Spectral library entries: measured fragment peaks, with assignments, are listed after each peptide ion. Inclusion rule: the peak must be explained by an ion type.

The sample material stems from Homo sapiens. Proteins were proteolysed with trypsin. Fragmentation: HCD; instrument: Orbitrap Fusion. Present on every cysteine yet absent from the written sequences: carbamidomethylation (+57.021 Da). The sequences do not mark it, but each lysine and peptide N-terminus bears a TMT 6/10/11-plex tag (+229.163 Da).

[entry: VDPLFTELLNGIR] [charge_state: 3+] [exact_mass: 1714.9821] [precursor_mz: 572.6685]
MZ | I(rel) | assignment
----- | ----- | -----
102.055 | 65 | immonium E
120.081 | 589 | immonium F
158.092 | 24 | y1-NH3
175.119 | 135 | y1
203.102 | 50 | internal TE-CO
213.087 | 43 | internal DP
221.128 | 31 | internal FT-CO
230.170 | 70 | whole tag
231.097 | 95 | internal TE
231.112 | 155 | internal FT-H2O
243.134 | 21 | internal EL
249.123 | 40 | internal FT
285.156 | 24 | internal LNG
288.202 | 22 | y2
301.243 | 30 | a1
329.239 | 60 | b1
344.182 | 33 | internal TEL
345.224 | 105 | y3
442.241 | 68 | y4-NH3
444.265 | 537 | b2
459.267 | 333 | y4
522.796 | 20 | y9-H2O(2+)
541.319 | 445 | b3
555.326 | 31 | y5-NH3
626.408 | 196 | a4
654.403 | 999 | b4
685.436 | 476 | y6
773.476 | 78 | a5
796.465 | 44 | y7-H2O
797.458 | 29 | y7-NH3
801.471 | 319 | b5
814.479 | 349 | y7
884.510 | 121 | b6-H2O
897.514 | 26 | y8-H2O
902.521 | 52 | b6
915.526 | 431 | y8
1003.564 | 30 | a7
1031.561 | 235 | b7
1044.580 | 59 | y9-H2O
1062.596 | 178 | y9
1144.646 | 28 | b8
//
Assignment confidence: confident

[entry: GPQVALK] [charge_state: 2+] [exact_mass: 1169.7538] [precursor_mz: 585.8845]
MZ | I(rel) | assignment
----- | ----- | -----
101.071 | 75 | immonium Q
230.170 | 999 | whole tag
259.197 | 52 | a1
287.192 | 194 | b1
376.276 | 640 | y1
484.310 | 54 | a3
489.360 | 208 | y2
512.303 | 187 | b3
560.397 | 369 | y3
577.373 | 92 | precursor-NH3(2+)
583.376 | 98 | a4
611.372 | 213 | b4
659.467 | 108 | y4
682.408 | 179 | b5
795.497 | 165 | b6
884.577 | 267 | y6
//
Assignment confidence: confident

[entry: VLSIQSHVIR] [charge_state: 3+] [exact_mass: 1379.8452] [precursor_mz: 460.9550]
MZ | I(rel) | assignment
----- | ----- | -----
101.071 | 138 | immonium Q
110.071 | 181 | immonium H
175.119 | 162 | y1
225.098 | 66 | internal SH
230.170 | 353 | whole tag
237.135 | 35 | internal HV
262.669 | 148 | y4(2+)
288.203 | 127 | y2
301.243 | 50 | a1
306.185 | 66 | y5(2+)
324.166 | 65 | internal SHV
329.238 | 155 | b1
361.209 | 60 | y6-H2O(2+)
361.700 | 60 | y6-NH3(2+)
387.271 | 279 | y3
442.323 | 289 | b2
454.952 | 34 | precursor-H2O(3+)
455.283 | 63 | precursor-NH3(3+)
501.360 | 53 | a3
511.344 | 211 | b3-H2O
524.330 | 253 | y4
529.355 | 999 | b3
593.351 | 46 | y5-H2O
594.334 | 25 | y5-NH3
611.363 | 551 | y5
614.445 | 78 | a4
624.428 | 99 | b4-H2O
642.439 | 261 | b4
721.410 | 36 | y6-H2O
722.395 | 210 | y6-NH3
739.422 | 277 | y6
770.498 | 118 | b5
839.521 | 30 | b6-H2O
857.530 | 81 | b6
939.539 | 33 | y8
//
Assignment confidence: confident

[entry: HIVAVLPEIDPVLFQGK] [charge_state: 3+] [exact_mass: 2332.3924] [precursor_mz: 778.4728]
MZ | I(rel) | assignment
----- | ----- | -----
120.081 | 36 | immonium F
169.134 | 175 | internal PV-CO
197.129 | 186 | internal PV
199.108 | 70 | internal PE-CO
213.087 | 27 | internal DP
227.103 | 256 | internal PE
230.170 | 109 | whole tag
233.165 | 32 | internal LF-CO
261.160 | 20 | internal LF
290.194 | 53 | b3(2+)
310.212 | 91 | internal VLP
312.155 | 75 | internal DPV
325.713 | 206 | b4(2+)
340.186 | 109 | internal LPE
367.229 | 121 | b1
375.247 | 145 | b5(2+)
376.275 | 122 | y1
425.240 | 36 | internal IDPV
431.789 | 66 | b6(2+)
433.297 | 576 | y2
452.318 | 23 | a2
455.214 | 408 | internal PEID
480.314 | 218 | b2
509.318 | 87 | y7(2+)
544.330 | 87 | y3-NH3
552.266 | 46 | internal PEIDP
561.356 | 463 | y3
579.382 | 213 | b3
650.420 | 486 | b4
651.335 | 37 | internal PEIDPV
658.893 | 86 | b10(2+)
691.400 | 22 | y4-NH3
707.420 | 66 | b11(2+)
708.425 | 766 | y4
721.493 | 46 | a5
736.423 | 23 | y11(2+)
749.488 | 866 | b5
804.479 | 20 | y5-NH3
821.509 | 446 | y5
834.577 | 40 | a6
862.572 | 999 | b6
920.578 | 80 | y6
1000.610 | 21 | y7-NH3
1017.630 | 406 | y7
1088.668 | 135 | b8
1132.658 | 133 | y8
1201.750 | 62 | b9
1245.743 | 26 | y9
1316.779 | 212 | b10
1471.840 | 61 | y11
//
Assignment confidence: confident